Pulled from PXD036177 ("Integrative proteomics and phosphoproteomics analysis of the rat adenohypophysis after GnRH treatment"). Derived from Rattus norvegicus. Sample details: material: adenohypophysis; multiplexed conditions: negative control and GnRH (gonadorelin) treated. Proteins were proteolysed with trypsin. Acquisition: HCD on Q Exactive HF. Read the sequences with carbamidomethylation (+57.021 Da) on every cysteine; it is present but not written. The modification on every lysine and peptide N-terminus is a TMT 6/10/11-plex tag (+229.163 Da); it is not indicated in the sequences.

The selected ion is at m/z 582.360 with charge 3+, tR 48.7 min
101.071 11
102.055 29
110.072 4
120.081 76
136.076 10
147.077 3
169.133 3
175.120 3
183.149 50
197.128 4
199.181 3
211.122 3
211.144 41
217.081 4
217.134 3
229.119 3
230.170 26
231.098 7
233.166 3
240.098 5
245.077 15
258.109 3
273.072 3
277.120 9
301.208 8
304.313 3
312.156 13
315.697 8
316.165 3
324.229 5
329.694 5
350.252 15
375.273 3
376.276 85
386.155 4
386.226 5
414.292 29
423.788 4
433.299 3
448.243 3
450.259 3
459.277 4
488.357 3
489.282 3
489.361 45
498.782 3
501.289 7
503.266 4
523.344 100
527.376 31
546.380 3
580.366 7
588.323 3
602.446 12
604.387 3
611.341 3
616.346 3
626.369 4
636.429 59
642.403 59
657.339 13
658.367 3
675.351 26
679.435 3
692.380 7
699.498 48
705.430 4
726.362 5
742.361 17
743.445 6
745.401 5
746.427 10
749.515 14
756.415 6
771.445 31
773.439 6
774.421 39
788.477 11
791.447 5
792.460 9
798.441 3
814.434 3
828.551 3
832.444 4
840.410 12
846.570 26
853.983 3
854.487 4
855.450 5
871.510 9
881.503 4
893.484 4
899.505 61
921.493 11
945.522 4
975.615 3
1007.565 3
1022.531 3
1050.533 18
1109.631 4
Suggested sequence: AIIDEQPLIFK
Estimated confidence: 99%
Modified residues: only the fixed ones | Molecular formula: C77[13C]8H139N15[15N]2O21 | Share of listed intensity explained: 59% | Bond coverage: 10 of 10 | Observed mass: 1744.058 Da | Cleavage: one end was not made by the enzyme | Stretches of unproven order: none
Annotation:
m/z 101.07: immonium Q
m/z 102.06: immonium E
m/z 120.08: immonium F
m/z 183.15: int PL-CO
m/z 211.14: int PL
m/z 217.08: int DE-CO
m/z 229.12: int ID
m/z 230.17: intact tag
m/z 240.10: int EQ-H2O
m/z 245.08: int DE
m/z 258.11: int EQ
m/z 301.21: b1
m/z 324.23: int PLI
m/z 376.28: y1
m/z 414.29: b2
m/z 423.79: y5²⁺
m/z 523.34: y2
m/z 527.38: b3
m/z 636.43: y3
m/z 642.40: b4
m/z 749.52: y4
m/z 771.45: b5
m/z 846.57: y5
m/z 871.51: a6
m/z 899.51: b6